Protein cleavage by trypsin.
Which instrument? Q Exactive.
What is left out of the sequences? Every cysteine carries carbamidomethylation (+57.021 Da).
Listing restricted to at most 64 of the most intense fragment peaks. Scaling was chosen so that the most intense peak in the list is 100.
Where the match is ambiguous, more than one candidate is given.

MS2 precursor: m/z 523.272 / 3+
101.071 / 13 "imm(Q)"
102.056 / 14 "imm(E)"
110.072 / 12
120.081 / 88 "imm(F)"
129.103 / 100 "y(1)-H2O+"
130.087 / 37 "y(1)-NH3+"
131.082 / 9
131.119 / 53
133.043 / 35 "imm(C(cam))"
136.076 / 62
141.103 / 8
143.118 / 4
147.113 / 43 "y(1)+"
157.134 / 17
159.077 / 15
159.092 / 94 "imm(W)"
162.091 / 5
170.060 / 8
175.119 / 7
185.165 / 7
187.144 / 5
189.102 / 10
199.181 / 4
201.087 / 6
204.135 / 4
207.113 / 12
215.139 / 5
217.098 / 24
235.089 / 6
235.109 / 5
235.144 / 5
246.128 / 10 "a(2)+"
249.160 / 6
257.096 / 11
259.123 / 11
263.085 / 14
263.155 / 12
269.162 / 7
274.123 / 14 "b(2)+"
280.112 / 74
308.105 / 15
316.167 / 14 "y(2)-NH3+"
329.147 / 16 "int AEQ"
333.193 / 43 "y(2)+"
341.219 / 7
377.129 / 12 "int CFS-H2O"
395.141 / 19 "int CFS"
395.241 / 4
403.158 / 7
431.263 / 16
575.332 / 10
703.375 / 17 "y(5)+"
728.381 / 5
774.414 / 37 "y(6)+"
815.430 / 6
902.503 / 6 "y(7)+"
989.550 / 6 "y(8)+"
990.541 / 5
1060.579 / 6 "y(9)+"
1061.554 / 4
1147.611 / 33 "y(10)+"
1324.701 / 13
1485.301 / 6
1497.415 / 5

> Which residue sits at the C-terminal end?
Lysine, written K.

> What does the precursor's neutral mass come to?
1566.794 Da, found by subtracting 1.00728 from the m/z and multiplying the difference by 3.

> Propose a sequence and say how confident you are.
ICFSASKAEQLWK
Estimated confidence: confident

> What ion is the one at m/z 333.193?
The peak at m/z 333.193 is the ion y(2)+, which here means the last 2 residues (WK), charge 1+.

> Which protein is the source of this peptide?
Pyruvate, phosphate dikinase (ppdK, A0A0B7GVS2, Treponema phagedenis), residues 423 to 435.

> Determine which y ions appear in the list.
y1, y2, y5, y6, y7, y8, y9 and y10.